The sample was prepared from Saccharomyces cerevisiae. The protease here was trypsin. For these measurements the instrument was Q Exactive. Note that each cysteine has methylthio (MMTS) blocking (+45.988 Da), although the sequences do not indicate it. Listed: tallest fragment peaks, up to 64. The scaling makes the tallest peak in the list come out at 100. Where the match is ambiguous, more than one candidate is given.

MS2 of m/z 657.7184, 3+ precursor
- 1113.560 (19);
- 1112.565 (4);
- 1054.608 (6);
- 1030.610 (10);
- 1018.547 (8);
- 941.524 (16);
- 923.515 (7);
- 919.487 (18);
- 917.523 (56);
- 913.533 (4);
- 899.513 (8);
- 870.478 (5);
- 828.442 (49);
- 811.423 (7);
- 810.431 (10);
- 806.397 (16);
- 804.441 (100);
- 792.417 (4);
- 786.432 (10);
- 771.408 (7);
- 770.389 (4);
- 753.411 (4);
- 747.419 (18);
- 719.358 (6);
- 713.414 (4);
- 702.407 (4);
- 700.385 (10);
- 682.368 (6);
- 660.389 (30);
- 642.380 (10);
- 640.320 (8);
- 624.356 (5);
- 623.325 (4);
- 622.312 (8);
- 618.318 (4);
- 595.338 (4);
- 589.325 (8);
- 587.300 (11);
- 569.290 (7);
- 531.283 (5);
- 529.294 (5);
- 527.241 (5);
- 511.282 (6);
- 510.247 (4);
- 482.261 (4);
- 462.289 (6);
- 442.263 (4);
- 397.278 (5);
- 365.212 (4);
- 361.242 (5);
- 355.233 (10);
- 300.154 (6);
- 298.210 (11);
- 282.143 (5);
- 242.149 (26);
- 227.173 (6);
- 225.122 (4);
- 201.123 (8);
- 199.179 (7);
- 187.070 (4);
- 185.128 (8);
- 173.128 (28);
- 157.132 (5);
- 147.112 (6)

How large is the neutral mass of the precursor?
M = (m/z − 1.00728) × 3 = 1970.133 Da.

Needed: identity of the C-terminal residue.
K (lysine).

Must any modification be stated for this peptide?
No, none.

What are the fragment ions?
147.112	y1
361.242	y3
462.289	y4
660.389	y6
747.419	y7
804.441	y8
917.523	y9
1030.610	y10
242.149	b2
355.233	b3
442.263	b4
529.294	b5
642.380	b6
713.414	b7
828.442	b8
941.524	b9
1054.608	b10
365.212	y7-H2O^2
786.432	y8-H2O
899.513	y9-H2O
225.122	b2-NH3
511.282	b5-H2O
810.431	b8-H2O
923.515	b9-H2O
913.533	a9
157.132	int(LA-CO)
173.128	int(LS-CO)
185.128	int(LA)
187.070	int(AD)
199.179	int(LI-CO)
201.123	int(LS)
227.173	int(LI)
300.154	int(LAD)
397.278	int(LILG)

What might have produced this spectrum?
IQLSSLADLILGSPTTTIK
P(correct): 99%

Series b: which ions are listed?
b2, b3, b4, b5, b6, b7, b8, b9 and b10.

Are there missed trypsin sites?
Missed cleavages: none.

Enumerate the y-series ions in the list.
y1, y3, y4, y6, y7, y8, y9 and y10.

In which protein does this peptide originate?
Protein BCP1 (BCP1, Q06338), residues 83 to 101.